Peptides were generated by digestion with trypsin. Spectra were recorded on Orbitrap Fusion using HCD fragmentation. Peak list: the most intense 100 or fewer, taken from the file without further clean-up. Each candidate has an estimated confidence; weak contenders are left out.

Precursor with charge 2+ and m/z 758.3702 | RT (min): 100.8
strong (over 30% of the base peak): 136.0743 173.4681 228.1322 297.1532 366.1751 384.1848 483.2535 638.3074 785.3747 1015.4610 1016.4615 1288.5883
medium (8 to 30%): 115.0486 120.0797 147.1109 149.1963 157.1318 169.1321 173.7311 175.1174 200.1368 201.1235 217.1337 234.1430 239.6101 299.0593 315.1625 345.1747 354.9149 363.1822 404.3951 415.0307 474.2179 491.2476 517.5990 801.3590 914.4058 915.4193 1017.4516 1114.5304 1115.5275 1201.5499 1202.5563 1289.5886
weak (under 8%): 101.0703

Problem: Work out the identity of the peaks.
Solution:
  101.07 Q immonium
  115.05 b1
  120.08 F immonium
  147.11 y1
  200.14 a2
  228.13 b2
  234.14 y2
  297.15 b3-H2O
  315.16 b3
  345.17 y3-H2O
  363.18 y3
  384.18 b4-H2O
  474.22 y4-NH3
  483.25 b5-H2O
  638.31 y5
  785.37 y6
  914.41 y7
  1015.46 y8
  1016.46 y8 iso1
  1114.53 y9
  1115.53 y9 iso1
  1201.55 y10
  1202.56 y10 iso1
  1288.59 y11
  1289.59 y11 iso1

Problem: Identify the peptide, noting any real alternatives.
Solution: {"(carb)-ALSSVTEFFQESK": 0.85}

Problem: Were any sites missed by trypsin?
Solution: None present.

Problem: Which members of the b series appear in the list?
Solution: b1, b2 and b3.